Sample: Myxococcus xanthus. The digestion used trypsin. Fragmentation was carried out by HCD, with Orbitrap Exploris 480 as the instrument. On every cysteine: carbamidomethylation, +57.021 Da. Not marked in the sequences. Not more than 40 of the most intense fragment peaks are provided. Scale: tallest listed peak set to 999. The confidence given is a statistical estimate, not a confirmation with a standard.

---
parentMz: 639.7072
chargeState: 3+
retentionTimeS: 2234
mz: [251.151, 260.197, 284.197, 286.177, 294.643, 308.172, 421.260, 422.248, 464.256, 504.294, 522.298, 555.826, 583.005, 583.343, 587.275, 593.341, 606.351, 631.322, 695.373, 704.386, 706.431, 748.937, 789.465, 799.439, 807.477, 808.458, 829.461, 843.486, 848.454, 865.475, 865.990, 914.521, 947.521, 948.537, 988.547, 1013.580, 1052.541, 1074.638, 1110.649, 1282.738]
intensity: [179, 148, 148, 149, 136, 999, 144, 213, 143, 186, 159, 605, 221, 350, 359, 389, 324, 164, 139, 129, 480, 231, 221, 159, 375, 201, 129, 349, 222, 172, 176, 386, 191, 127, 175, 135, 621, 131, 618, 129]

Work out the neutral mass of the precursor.
Taking the proton mass 1.00728 off the m/z and then multiplying by 3 gives 1916.100 Da.

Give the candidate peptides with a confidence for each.
LGHITLATPVAHIWFLK (near certain)

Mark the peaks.
251.151 -> internal-HI | 260.197 -> y2+ | 286.177 -> internal-TLA | 308.172 -> b3+ | 421.260 -> b4+ | 422.248 -> y6++ | 504.294 -> b5-H2O+ | 522.298 -> b5+ | 555.826 -> y9++ | 583.005 -> y15+++ | 583.343 -> y15+++ M+1 | 593.341 -> y4+ | 606.351 -> b12++ | 704.386 -> internal-PVAHIW | 706.431 -> b7+ | 748.937 -> y13++ | 789.465 -> b8-H2O+ | 807.477 -> b8+ | 829.461 -> b15++ | 843.486 -> y6+ | 914.521 -> y7+ | 1013.580 -> y8+ | 1074.638 -> b11+ | 1110.649 -> y9+ | 1282.738 -> y11+